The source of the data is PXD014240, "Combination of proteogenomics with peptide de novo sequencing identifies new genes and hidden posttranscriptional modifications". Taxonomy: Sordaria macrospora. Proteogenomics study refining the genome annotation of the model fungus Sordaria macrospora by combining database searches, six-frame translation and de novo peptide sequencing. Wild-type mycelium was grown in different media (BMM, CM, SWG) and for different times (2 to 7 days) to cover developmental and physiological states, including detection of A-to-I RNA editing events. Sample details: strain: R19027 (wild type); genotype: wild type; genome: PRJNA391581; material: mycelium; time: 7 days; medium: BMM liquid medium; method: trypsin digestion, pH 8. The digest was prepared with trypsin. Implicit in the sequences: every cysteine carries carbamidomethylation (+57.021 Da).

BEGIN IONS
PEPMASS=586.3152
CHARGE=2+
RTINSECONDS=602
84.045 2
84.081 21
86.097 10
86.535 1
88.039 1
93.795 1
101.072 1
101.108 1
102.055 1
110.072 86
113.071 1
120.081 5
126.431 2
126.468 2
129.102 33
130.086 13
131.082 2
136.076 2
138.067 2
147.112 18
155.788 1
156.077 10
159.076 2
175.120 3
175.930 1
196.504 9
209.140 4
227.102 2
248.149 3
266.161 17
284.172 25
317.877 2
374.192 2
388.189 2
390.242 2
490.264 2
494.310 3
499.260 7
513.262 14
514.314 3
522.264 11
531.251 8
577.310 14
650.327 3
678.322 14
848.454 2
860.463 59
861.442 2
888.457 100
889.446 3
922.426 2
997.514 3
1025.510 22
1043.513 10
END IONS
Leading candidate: GTTDRFPIHK
ID confidence: 0.98
Intensity explained: 83%; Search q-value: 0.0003; Taxon: Sordaria macrospora
What each peak is: 84.081 [immonium K-17], 86.097 [immonium L/I], 88.039 [immonium D], 101.108 [immonium K], 110.072 [immonium H], 120.081 [immonium F], 129.102 [y1-18], 130.086 [y1-17], 131.082 [a2], 147.112 [y1], 159.076 [b2], 266.161 [y2-18], 284.172 [y2], 388.189 [b7^2], 494.310 [y4], 513.262 [b9^2], 514.314 [internal-RFPI], 531.251 [b5], 577.310 [precursor-18^2], 650.327 [a6], 678.322 [b6], 860.463 [a8], 888.457 [b8], 997.514 [a9], 1025.510 [b9]